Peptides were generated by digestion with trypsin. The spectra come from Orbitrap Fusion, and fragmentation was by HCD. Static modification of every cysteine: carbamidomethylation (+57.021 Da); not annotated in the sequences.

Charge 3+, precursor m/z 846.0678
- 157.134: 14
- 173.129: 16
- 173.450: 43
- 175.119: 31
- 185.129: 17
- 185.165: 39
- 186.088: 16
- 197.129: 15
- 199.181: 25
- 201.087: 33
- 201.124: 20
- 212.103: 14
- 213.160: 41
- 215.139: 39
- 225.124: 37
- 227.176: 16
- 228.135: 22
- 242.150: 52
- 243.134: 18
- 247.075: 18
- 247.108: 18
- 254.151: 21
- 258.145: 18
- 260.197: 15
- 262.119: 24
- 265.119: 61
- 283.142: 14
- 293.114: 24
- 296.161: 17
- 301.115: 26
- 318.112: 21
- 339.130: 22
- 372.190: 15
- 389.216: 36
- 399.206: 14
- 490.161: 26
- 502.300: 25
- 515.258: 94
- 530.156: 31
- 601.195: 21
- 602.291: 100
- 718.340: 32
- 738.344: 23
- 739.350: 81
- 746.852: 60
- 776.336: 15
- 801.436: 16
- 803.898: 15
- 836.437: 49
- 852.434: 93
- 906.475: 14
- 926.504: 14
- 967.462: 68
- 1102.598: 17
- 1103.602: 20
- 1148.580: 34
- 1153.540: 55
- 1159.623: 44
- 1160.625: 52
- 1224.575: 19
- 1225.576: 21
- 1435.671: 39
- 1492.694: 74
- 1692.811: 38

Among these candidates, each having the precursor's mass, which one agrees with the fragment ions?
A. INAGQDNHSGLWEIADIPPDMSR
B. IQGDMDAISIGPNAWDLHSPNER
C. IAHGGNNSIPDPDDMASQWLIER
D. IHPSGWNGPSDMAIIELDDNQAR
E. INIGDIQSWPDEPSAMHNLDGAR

B - IQGDMDAISIGPNAWDLHSPNER. Matched b and y ion counts: 3 for A, 14 for B, 2 for C, 2 for D and 2 for E.

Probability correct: 0.99
Marked peaks: 602.29 y5; 515.26 y4; 852.43 y7; 739.35 y6; 1492.69 y13; 967.46 y8; 746.85 y13^2; 1153.54 y9; 242.15 b2; 1435.67 y12; 1692.81 y15; 225.12 b2-NH3; 718.34 y12^2; 175.12 y1; 301.12 QGD internal; 738.34 y13-NH3^2; 1225.58 y10 isotope; 318.11 MDA internal; 201.12 IS internal; 1224.58 y10; 258.15 SIG internal; 247.08 DM internal; 185.13 AI internal; 186.09 QG internal; 173.13 IS-CO internal; 283.14 PNA internal; 212.10 PN internal; 157.13 AI-CO internal